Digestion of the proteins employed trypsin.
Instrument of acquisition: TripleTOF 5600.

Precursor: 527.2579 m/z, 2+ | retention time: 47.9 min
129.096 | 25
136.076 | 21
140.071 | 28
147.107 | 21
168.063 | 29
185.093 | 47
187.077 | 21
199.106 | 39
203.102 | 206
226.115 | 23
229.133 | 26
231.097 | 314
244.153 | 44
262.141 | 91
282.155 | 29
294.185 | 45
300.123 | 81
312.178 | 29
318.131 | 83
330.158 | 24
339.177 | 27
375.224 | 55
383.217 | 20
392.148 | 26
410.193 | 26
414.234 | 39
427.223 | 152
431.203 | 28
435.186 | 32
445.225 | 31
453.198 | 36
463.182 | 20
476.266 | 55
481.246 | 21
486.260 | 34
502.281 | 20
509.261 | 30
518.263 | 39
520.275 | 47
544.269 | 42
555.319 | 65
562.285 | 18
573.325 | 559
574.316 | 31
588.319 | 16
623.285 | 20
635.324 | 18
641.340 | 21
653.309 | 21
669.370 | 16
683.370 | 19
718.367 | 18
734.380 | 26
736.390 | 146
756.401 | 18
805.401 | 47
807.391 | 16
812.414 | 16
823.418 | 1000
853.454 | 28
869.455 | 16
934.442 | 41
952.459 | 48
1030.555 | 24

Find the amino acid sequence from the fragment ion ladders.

A neutral mass of 1052.501 Da follows from the precursor at m/z 527.2579 with charge 2+.

y series, read from the C-terminus, beginning at water plus a proton (19.018):
y2 262.141: +243.123 = maybe D + K, or R + S; order not shown
y3 375.224: +113.083 = L/I
y4 476.266: +101.042 = T
y5 573.325: +97.059 = P
y6 736.390: +163.065 = Y
y7 823.418: +87.028 = S
y8 952.459: +129.041 = E
From: last y ion; to: whole peptide (MH+); difference: 101.05 = T

b ladder, read from the N-terminal end, beginning with a proton (1.007):
b2 231.097: +230.090 = maybe E + T, or M + V; order not shown
b3 318.131: +87.034 = S

What the steps support is TESYPTL<243.123>; they leave the rest open. L stands for leucine or isoleucine, which have the same mass.

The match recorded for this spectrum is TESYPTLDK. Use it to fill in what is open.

The gap of 243.123 is DK, calculated 243.122.
Calculated mass 1052.503 Da; observed 1052.501 Da.

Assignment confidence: 99%
Peak identities:
136.076 Y immonium
199.106 int. PT
203.102 a2
231.097 b2
262.141 y2
300.123 b3-H2O
318.131 b3
375.224 y3
463.182 b4-H2O
476.266 y4
518.263 p-H2O++
555.319 y5-H2O
573.325 y5
718.367 y6-H2O
736.390 y6
805.401 y7-H2O
823.418 y7
934.442 y8-H2O
952.459 y8